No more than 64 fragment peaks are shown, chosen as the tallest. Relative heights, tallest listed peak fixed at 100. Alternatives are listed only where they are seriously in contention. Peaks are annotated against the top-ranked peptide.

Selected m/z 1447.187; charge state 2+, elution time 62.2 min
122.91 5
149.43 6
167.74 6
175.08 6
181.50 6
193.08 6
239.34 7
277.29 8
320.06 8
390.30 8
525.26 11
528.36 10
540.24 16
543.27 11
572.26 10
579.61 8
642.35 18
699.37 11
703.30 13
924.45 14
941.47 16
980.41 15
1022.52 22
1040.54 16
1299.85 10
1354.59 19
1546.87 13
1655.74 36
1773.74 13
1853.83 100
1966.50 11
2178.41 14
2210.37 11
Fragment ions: 540.24 y4 | 703.30 y5 | 980.41 y7 | 1354.59 y11 | 1655.74 y14 | 1853.83 y16 | 543.27 b6 | 642.35 b7 | 941.47 b10 | 1040.54 b11 | 525.26 b6-18 | 924.45 b10-17 | 1022.52 b11-18
Interpretation: DVVATGVQNGVPTPGFSSSINYYDSYR, probability 90%
PTMs: none
Formula: C128H189N33O44
Calculated monoisotopic mass: 2892.3566 Da
Bond coverage: 9 of 26
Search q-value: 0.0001
Source protein: 6-phosphogluconate dehydrogenase, decarboxylating (gnd, Q931R3)
Location: 405-431
Protein's organism: Staphylococcus aureus
Measured neutral mass: 2892.359 Da
Order not shown by the fragments: D1-G6, Q8-G10, P12-T13, P14-F16, S17-I20, N21-Y22, D24-R27

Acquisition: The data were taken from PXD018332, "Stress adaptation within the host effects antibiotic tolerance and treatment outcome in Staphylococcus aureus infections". The biological source of the sample is Staphylococcus aureus. Sample conditions: extract: insoluble protein fraction, trypsin digest. Proteolytic enzyme: trypsin. For these measurements the instrument was Q Exactive.